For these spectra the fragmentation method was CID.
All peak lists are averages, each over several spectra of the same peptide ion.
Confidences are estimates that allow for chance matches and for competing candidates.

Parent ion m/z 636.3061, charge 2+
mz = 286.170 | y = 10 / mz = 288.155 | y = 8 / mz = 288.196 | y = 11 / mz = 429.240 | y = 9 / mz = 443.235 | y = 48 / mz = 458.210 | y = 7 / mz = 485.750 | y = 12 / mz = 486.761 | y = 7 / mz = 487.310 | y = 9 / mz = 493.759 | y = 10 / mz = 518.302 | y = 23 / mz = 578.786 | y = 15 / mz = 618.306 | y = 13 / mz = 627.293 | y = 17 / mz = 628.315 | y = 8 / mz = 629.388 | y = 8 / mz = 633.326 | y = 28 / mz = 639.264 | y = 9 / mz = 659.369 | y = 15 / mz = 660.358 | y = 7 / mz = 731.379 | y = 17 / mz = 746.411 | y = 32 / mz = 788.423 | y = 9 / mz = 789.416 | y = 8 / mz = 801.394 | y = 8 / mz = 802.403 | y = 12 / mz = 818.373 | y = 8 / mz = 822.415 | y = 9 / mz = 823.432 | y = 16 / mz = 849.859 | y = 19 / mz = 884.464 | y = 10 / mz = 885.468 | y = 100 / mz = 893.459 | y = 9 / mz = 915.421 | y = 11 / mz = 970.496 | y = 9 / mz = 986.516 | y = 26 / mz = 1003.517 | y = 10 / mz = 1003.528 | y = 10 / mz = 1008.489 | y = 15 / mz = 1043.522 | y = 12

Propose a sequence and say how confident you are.
DGESHLDVMLR
Confidence in the match: 0.99

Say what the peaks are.
288.20 = y2; 518.30 = y4; 633.33 = y5; 746.41 = y6; 970.50 = y8; 485.75 = y8²⁺; 578.79 = y10²⁺; 639.26 = b6; 627.29 = parent-H2O²⁺

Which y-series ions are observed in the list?
y2, y4, y5, y6, y8 and y10.